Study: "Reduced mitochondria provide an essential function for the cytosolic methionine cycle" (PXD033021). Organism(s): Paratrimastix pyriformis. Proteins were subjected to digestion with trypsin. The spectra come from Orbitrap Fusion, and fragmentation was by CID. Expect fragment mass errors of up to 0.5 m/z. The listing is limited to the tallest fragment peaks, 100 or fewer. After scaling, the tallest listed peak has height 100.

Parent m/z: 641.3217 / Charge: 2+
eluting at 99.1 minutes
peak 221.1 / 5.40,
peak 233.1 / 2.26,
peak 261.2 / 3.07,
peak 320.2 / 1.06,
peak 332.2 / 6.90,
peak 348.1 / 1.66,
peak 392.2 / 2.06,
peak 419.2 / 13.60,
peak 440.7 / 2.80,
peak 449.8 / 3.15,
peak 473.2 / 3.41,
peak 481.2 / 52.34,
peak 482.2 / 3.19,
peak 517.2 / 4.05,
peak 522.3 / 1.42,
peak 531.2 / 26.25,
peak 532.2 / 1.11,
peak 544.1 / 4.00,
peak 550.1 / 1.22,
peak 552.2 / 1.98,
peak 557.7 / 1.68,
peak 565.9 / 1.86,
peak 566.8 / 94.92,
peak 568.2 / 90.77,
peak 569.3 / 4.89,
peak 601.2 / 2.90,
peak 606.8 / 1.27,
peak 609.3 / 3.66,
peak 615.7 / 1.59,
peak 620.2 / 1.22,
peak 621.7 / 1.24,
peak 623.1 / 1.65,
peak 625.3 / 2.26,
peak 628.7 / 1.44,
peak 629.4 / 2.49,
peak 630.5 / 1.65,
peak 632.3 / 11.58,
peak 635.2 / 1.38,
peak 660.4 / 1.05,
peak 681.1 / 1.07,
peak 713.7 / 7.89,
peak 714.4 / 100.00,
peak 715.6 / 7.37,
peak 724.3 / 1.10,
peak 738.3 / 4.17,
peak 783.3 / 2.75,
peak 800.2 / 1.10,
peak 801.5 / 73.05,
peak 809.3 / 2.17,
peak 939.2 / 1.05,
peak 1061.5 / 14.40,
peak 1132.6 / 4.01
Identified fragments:
221.1 → y2 +AM
481.2 → y4 +PY
568.2 → y5 +S
738.3 → y7 +GI
809.3 → y8 +A
473.2 → b2 +[TMT6plex]-NE
544.1 → b3 +A
601.2 → b4 +G
714.4 → b5 +I
801.5 → b6 +S
1061.5 → b8 +PY
1132.6 → b9 +A
783.3 → b6-H2O
632.3 → p-H2O^2
482.2 → y4 M+1
569.3 → y5 M+1
Candidate peptides: {"[TMT6plex]-NEAGISPYAM": 0.99}
Modified residues: a TMT 6/10/11-plex tag on the N-terminus | Chemical formula: C53[13C]4H89N12[15N]O18S | Theoretical neutral mass: 1280.6274 Da | Mass error: +1.1 ppm | Matched intensity: 64% | Backbone bonds with an ion: 7 of 9 | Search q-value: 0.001 | From protein: Highly reducing polyketide synthase sdnO (PAPYR_8743, A0ABQ8UFG9) | Protein positions: 3184-3193 | Species: Paratrimastix pyriformis | Precursor neutral mass: 1280.629 Da | Specificity: one end was not made by the enzyme | Order taken from the database: N1-E2, P7-Y8